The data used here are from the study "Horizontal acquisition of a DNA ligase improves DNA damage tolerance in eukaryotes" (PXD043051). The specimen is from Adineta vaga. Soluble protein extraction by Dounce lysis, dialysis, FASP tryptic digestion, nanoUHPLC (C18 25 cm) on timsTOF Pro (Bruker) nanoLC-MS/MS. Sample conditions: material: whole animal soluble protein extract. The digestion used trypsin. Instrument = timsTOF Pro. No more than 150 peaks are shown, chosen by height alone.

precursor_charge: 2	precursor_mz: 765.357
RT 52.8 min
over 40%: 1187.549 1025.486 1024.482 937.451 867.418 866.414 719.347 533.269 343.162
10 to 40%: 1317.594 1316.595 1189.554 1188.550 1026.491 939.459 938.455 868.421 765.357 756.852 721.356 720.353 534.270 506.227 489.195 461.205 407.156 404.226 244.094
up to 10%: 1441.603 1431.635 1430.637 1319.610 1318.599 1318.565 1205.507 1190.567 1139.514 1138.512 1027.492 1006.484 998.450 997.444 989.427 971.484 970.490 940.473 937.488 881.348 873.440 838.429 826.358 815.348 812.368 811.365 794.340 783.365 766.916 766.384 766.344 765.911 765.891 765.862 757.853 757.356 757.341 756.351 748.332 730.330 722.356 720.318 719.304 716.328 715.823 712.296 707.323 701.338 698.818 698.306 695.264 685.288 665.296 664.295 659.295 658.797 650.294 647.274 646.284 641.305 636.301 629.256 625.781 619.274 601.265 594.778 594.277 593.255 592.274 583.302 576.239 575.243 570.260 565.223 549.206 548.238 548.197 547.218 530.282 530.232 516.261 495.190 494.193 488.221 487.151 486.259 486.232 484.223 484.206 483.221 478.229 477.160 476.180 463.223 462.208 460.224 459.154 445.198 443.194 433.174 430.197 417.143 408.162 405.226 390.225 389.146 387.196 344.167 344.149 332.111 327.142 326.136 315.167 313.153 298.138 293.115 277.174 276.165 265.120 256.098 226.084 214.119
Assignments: b2 (214.12) | int. NE-H2O (226.08) | int. NE (244.09) | int. EY-CO (265.12) | y2 (276.17) | int. EY (293.12) | a3 (315.17) | b3-NH3 (326.14) | b3 (343.16) | b3 isotope (344.17) | y3-NH3 (387.20) | int. NEY-H2O (389.15) | y3 (404.23) | y3 isotope (405.23) | int. NEY (407.16) | int. NEY isotope (408.16) | y7-H2O²⁺ (460.22) | a4 (478.23) | b4-H2O (488.22) | b4-NH3 (489.20) | b4 (506.23) | y4 (533.27) | y4 isotope (534.27) | b5-H2O (575.24) | b5-NH3 (576.24) | b5 (593.26) | y9²⁺ (594.28) | y9²⁺ isotope (594.78) | a6 (636.30) | b6-H2O (646.28) | b6-NH3 (647.27) | y10-NH3²⁺ (650.29) | y10²⁺ (658.80) | y10²⁺ isotope (659.30) | b6 (664.30) | b6 isotope (665.30) | y5-H2O (701.34) | y11²⁺ (715.82) | y11²⁺ isotope (716.33) | y5 (719.35) | y5 isotope (720.35) | y5 2nd isotope (721.36) | y5 3rd isotope (722.36) | p-H2O²⁺ (756.35) | p-NH3²⁺ (756.85) | p-NH3²⁺ isotope (757.36) | p²⁺ (765.36) | p²⁺ isotope (765.86) | a7 (783.37) | b7-NH3 (794.34) | b7 (811.37) | b7 isotope (812.37) | y6 (866.41) | y6 isotope (867.42) | y6 2nd isotope (868.42) | y7 (937.45) | y7 isotope (938.46) | y7 2nd isotope (939.46) | b8 (997.44) | b8 isotope (998.45) | y8-H2O (1006.48) | y8 (1024.48) | y8 isotope (1025.49) | y8 2nd isotope (1026.49) | y8 3rd isotope (1027.49) | y9 (1187.55) | y9 isotope (1188.55) | y9 2nd isotope (1189.55) | y9 3rd isotope (1190.57) | y10 (1316.60) | y10 isotope (1317.59) | y10 2nd isotope (1318.60) | y10 3rd isotope (1319.61) | y11 (1430.64) | y11 isotope (1431.64)
Best match: VNEYSAFWEQTR 99%
Formula: C69H96N18O22
Calculated mass: 1528.6947 Da
Explained intensity: 81%
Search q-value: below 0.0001
Measured neutral mass: 1528.699 Da